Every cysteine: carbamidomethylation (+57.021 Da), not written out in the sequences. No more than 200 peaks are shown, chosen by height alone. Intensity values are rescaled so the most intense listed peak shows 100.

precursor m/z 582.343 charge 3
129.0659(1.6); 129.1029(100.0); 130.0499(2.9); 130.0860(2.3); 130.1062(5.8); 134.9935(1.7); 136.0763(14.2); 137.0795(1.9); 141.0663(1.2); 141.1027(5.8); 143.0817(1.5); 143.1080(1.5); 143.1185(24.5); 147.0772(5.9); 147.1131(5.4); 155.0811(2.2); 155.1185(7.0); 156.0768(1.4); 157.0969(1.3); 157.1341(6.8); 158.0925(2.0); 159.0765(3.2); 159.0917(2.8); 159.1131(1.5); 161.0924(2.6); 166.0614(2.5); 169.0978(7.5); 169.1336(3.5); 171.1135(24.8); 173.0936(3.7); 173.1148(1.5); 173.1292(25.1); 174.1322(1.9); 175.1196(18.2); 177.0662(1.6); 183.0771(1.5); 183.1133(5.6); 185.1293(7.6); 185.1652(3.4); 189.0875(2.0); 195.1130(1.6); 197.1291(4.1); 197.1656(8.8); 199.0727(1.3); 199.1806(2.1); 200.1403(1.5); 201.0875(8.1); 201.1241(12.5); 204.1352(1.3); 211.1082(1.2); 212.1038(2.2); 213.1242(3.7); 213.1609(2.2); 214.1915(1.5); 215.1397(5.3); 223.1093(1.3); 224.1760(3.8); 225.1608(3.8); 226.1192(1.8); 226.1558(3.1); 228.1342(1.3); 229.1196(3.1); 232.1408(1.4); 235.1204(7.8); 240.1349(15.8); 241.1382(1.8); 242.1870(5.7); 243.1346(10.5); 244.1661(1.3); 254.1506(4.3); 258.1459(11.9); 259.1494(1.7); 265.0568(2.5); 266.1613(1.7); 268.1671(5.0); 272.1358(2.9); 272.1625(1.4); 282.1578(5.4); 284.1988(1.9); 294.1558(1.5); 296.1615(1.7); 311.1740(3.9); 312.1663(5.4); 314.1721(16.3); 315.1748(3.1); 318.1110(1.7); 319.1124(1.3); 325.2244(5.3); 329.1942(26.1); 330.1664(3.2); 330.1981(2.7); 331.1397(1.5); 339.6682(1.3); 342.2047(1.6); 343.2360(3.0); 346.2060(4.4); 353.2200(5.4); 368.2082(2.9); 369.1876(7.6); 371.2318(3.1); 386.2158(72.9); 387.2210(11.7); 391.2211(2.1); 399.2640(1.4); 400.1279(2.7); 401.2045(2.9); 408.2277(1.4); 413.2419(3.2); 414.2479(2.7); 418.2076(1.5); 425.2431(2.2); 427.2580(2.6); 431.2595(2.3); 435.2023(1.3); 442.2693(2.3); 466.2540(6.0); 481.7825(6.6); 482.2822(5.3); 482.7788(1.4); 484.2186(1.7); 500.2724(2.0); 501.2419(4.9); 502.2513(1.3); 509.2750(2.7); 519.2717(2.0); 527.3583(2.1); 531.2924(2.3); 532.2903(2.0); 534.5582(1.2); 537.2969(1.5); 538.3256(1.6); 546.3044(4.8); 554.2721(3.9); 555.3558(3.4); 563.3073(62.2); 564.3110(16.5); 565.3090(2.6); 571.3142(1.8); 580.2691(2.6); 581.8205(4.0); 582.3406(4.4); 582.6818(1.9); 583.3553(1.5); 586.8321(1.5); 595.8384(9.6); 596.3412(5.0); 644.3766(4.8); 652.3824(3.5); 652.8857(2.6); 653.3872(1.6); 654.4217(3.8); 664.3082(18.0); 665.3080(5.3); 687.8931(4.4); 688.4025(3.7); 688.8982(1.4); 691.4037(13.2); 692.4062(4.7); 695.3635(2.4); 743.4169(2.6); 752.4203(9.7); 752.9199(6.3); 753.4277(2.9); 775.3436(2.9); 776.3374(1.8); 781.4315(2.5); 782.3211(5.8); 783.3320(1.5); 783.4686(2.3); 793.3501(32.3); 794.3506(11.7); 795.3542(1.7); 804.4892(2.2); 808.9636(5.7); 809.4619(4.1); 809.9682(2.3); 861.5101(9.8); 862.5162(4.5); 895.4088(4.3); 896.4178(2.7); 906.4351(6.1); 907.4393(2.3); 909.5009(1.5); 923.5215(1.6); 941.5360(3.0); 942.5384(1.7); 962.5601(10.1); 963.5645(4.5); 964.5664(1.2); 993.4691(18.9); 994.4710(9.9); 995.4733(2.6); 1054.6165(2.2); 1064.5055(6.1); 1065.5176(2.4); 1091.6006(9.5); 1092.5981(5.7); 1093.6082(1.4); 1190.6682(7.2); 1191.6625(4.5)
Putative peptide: KLEAIVETGIKPHPGR, 0.99
Modified residues: none; Elemental formula: C78H133N23O22; Calculated monoisotopic mass: 1743.9996 Da; Share of listed intensity explained: 36%; Backbone bonds with an ion: 15 of 15; Protein: Strongly similar to cd1 nitrite reductase NirS (nirS, Q1Q4F5); Protein positions: 444-459; Protein's organism: Kuenenia stuttgartiensis; Neutral mass: 1744.007 Da; Order not shown by the fragments: none
Matched peaks:
- 563.3073: y5
- 329.1942: y3
- 175.1196: y1
- 564.3110: y5 isotope
- 314.1721: int(LEA)
- 691.4037: y6
- 962.5601: y9
- 861.5101: y8
- 752.4203: y14 2+
- 595.8384: y11 2+
- 1091.6006: y10
- 1190.6682: y11
- 481.7825: y9 2+
- 752.9199: y14 2+ isotope
- 466.2540: y4
- 808.9636: y15 2+
- 1092.5981: y10 isotope
- 242.1870: b2
- 312.1663: y3-NH3
- 353.2200: b3-H2O
- 282.1578: y5 2+
- 482.2822: y9 2+ isotope
- 596.3412: y11 2+ isotope
- 546.3044: y10 2+
- 692.4062: y6 isotope
- 862.5162: y8 isotope
- 1191.6625: y11 isotope
- 963.5645: y9 isotope
- 346.2060: y6 2+
- 582.3406: precursor 3+
- 687.8931: y13 2+
- 254.1506: int(TGI-H2O)
- 809.4619: y15 2+ isotope
- 224.1760: b2-H2O
- 654.4217: b6
- 225.1608: b2-NH3
- 213.1242: b4-NH3 2+
- 652.3824: y12 2+
- 555.3558: b5
- 413.2419: int(EAIV)
- 330.1664: int(VET)
- 315.1748: int(LEA) isotope
- 371.2318: b3
- 343.2360: a3
- 941.5360: b9
- 753.4277: y14 2+ 2nd isotope
- 401.2045: int(ETGI)
- 330.1981: y3 isotope
- 427.2580: int(LEAI)
- 565.3090: y5 2nd isotope
- 652.8857: y12 2+ isotope
- 743.4169: y14-H2O 2+
- 809.9682: y15 2+ 2nd isotope
- 431.2595: y8 2+
- 783.4686: b7
- 442.2693: b4
- 804.4892: y7
- 1054.6165: b10
- 425.2431: b4-NH3
- 527.3583: a5
- 158.0925: y1-NH3
- 284.1988: int(AIV)
- 942.5384: b9 isotope
- 296.1615: int(LEA-H2O)
- 923.5215: b9-H2O
- 538.3256: b5-NH3
- 342.2047: int(IVE)
- 653.3872: y12 2+ 2nd isotope
- 537.2969: y10-H2O 2+
- 214.1915: a2
- 586.8321: y11-H2O 2+
- 232.1408: y2
- 272.1625: int(TGI)
- 1093.6082: y10 2nd isotope
- 964.5664: y9 2nd isotope
Another precursor seems to contribute: VASIEYDPNR [z=2] - b2 171.1135, b3 258.1459, y3 386.2158, b5 500.2724, y4 501.2419, y5 664.3082, y6 793.3501, y7 906.4351, y8 993.4691, y9 1064.5055

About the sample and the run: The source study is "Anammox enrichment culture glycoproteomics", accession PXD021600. Species in the dataset: Candidatus Kuenenia stuttgartensis and Candidatus Brocadia sapporoensis. Sample details: material: enrichment culture biomass. For digestion, trypsin was used. Note that the data were acquired on Q Exactive with HCD fragmentation.